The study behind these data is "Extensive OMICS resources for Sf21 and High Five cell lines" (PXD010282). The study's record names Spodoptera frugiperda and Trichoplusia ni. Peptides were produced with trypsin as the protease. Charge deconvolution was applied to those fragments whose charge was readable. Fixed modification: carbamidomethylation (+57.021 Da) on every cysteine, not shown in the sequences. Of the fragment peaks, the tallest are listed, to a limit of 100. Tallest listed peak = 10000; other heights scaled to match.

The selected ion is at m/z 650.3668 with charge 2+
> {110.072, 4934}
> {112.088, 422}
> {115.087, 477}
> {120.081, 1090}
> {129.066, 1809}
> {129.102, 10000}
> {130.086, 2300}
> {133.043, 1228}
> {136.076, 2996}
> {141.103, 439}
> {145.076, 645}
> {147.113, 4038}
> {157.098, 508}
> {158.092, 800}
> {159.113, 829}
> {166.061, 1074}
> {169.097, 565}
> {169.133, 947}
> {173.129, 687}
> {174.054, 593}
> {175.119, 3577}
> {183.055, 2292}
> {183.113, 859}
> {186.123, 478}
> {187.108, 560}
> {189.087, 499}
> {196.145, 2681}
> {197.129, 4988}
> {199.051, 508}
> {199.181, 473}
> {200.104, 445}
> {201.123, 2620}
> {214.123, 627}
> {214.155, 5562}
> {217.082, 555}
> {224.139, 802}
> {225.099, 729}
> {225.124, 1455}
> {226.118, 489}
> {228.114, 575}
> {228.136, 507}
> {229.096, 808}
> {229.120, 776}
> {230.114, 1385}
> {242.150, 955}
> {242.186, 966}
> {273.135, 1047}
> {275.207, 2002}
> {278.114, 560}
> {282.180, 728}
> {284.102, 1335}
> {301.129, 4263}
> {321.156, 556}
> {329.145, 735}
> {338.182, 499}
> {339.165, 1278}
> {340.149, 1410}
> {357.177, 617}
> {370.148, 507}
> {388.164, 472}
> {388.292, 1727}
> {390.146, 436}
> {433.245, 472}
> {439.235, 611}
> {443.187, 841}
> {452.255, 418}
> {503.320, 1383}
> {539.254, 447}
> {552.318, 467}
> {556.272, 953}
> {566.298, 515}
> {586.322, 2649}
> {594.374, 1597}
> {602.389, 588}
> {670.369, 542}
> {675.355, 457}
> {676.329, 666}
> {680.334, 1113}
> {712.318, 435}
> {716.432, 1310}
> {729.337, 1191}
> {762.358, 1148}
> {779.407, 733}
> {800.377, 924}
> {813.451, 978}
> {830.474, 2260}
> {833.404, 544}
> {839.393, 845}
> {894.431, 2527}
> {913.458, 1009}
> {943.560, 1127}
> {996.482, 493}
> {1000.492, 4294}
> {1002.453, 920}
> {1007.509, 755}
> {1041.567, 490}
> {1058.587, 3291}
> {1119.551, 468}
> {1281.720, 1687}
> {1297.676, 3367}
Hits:
1) QIDLNNVDLKK (confidence 0.99)
Mods: none
Chemical formula: C56H98N16O19
Theoretical neutral mass: 1298.7194 Da
Explained intensity: 38%
Bonds covered: 9 of 10
Fragment annotation: y(1)-H2O = 129.102 | y(1)-NH3 = 130.086 | y(1) = 147.113 | a(2) = 214.155 | b(2)-H2O = 224.139 | b(2)-NH3 = 225.124 | b(2) = 242.150 | y(2) = 275.207 | internal NVD = 329.145 | b(3)-H2O = 339.165 | b(3)-NH3 = 340.149 | b(3) = 357.177 | y(3) = 388.292 | internal NNVD = 443.187 | b(4)-H2O = 452.255 | y(4) = 503.320 | b(5)-H2O = 566.298 | y(5) = 602.389 | b(6)-H2O = 680.334 | y(6) = 716.432 | b(7)-H2O = 779.407 | y(7)-NH3 = 813.451 | y(7) = 830.474 | b(8)-H2O = 894.431 | y(8) = 943.560 | b(9)-H2O = 1007.509 | y(9)-NH3 = 1041.567 | y(9) = 1058.587